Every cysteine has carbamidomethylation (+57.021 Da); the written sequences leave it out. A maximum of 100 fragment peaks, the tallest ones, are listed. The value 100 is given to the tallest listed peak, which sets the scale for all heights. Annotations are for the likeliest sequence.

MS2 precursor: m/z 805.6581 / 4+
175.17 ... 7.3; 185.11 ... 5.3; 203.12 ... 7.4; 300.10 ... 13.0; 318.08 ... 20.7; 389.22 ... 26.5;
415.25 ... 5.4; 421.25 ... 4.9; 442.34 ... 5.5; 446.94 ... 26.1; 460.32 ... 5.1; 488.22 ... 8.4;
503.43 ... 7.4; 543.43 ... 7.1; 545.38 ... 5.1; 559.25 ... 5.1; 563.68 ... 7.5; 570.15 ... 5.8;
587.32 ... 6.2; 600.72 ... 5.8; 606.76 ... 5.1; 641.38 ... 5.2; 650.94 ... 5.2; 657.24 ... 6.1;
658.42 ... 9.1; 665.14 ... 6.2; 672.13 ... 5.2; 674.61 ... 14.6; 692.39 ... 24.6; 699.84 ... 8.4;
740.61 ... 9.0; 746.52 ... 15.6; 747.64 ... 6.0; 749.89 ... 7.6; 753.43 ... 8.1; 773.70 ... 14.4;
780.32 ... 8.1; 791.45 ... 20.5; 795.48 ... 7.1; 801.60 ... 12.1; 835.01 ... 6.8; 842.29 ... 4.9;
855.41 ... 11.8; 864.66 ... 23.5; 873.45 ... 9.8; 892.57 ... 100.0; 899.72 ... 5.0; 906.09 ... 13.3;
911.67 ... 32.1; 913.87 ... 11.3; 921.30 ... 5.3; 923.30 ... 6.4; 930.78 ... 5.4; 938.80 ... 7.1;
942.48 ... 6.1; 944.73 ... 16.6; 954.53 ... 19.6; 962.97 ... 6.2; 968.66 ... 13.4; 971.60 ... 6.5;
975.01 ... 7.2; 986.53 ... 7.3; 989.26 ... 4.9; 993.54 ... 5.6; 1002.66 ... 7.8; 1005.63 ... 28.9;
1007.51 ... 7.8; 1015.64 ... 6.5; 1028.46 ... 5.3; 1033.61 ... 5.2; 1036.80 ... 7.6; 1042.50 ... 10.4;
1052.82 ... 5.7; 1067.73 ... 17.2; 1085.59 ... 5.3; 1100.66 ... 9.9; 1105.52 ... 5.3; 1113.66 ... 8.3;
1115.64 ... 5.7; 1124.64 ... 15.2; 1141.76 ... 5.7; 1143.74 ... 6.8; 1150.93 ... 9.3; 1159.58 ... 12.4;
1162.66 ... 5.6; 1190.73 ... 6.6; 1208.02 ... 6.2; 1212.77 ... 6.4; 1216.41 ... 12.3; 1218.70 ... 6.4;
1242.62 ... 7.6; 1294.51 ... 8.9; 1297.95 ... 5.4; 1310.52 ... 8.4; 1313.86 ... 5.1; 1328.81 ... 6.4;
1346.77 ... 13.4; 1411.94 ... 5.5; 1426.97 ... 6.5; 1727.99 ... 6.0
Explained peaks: 545.38 y5+ | 658.42 y6+ +I | 795.48 y7+ +H | 892.57 y8+ +P | 446.94 y8++ | 1005.63 y9+ +I | 503.43 y9++ | 1218.70 y11+ +NV | 674.61 y12++ +E | 746.52 y14++ +GS | 1159.58 y22++ | 773.70 y22+++ | 1216.41 y23++ +L | 873.45 y25+++ +DA | 911.67 y26+++ +D | 944.73 y27+++ +V | 203.12 b2+ +DS | 318.08 b3+ +D | 389.22 b4+ +A | 488.22 b5+ +V | 415.25 y4-NH3+ | 641.38 y6-NH3+ | 1150.93 y22-H2O++ | 185.11 b2-H2O+ | 1042.50 b11-H2O+ | 175.17 a2+ | 300.10 b3-H2O+ or y3-NH3+ | 968.66 b28+++ or y28+++
Putative peptide: DSDAVDDALASLREAAQGSENVIPHIIDAVK - 99%
Modified residues: none; Calculated mass: 3218.6055 Da; Precursor mass error: -0.7 ppm; Backbone bonds with an ion: 15 of 30; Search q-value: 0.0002; Order not shown by the fragments: D1-S2, D7-A8, A10-Q17, G18-S19, N21-V22, I27-K31

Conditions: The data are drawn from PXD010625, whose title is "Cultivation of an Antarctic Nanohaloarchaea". Experimental condition: run type: fraction series; organism: Candidatus Nanohaloarchaeum antarcticus with Halorubrum lacusprofundi (enrichment co-culture); material: cells (whole cell protein extract); extract: SDS-PAGE gel slice, in-gel trypsin digest; fraction: gel slice 52-95 kDa. The digesting enzyme was trypsin. The instrument used was Orbitrap Fusion Lumos. Expect fragment mass errors of up to 0.5 m/z.